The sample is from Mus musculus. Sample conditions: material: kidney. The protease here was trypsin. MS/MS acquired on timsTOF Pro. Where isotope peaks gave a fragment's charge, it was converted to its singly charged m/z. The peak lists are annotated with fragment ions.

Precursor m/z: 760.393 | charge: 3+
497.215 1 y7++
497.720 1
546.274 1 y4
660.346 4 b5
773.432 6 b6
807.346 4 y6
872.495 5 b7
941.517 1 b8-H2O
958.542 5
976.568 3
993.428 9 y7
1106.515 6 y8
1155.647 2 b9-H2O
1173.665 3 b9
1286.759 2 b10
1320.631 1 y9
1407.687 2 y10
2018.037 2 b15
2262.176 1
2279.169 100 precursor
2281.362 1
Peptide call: RQDLFIVSK(+86.04)LWC(+57.02)TFHDK 90%
Mods: hydroxyisobutyrylation on K9 and carbamidomethylation on C12 | Elemental formula: C105H159N27O28S | Monoisotopic mass: 2278.1569 Da | Bonds covered: 9 of 16 | Organism: Mus musculus | Neutral mass: 2278.157 Da | Residues the ladder does not order: R1-F5, C12-T13, F14-H15, D16-K17